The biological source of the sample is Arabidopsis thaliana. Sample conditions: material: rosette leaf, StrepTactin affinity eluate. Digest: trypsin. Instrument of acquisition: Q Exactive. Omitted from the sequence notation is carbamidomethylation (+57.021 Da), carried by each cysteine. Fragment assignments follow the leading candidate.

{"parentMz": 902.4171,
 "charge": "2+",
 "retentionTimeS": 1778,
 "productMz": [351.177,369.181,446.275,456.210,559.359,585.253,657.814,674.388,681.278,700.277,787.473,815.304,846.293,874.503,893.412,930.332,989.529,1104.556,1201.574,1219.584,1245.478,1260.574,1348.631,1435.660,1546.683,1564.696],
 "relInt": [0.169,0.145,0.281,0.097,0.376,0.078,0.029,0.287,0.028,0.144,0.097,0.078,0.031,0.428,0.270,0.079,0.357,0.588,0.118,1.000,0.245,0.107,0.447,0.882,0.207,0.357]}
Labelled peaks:
* 446.275 = y4
* 559.359 = y5
* 674.388 = y6
* 787.473 = y7
* 874.503 = y8
* 989.529 = y9
* 1104.556 = y10
* 1219.584 = y11
* 1348.631 = y12
* 1435.660 = y13
* 1564.696 = y14
* 369.181 = b3
* 456.210 = b4
* 585.253 = b5
* 700.277 = b6
* 815.304 = b7
* 930.332 = b8
* 1245.478 = b11
* 1201.574 = y11-18
* 1546.683 = y14-18
* 893.412 = parent-18(2+)
Putative IDs:
- [-17.0265]-QKESEDDDSLDISAIR (99%)
Matched intensity: 95% | Backbone bonds with an ion: 11 of 15 | Stretches of unproven order: Q1-K2, S13-R16